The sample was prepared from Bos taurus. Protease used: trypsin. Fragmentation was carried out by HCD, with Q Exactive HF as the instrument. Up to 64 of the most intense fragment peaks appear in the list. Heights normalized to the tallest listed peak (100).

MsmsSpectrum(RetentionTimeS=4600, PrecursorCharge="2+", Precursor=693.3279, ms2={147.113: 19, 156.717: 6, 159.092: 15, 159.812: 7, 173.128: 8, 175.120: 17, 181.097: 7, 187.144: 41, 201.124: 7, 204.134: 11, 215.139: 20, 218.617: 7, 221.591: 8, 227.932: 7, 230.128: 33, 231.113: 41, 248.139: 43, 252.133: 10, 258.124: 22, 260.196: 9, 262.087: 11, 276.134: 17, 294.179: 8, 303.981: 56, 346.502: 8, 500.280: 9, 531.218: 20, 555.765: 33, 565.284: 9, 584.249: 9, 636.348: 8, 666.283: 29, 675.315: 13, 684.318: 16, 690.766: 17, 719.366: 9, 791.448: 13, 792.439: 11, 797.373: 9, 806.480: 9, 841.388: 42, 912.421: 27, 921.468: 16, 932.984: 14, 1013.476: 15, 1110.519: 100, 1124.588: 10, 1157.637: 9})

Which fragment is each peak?
175.12 (y1), 248.14 (a2), 258.12 (b2-H2O), 276.13 (b2), 555.77 (y9^2), 675.32 (b6-NH3), 684.32 (precursor-H2O^2), 841.39 (y6), 912.42 (y7), 1013.48 (y8), 1110.52 (y9)

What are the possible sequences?
QFPTAFEFNER [secure]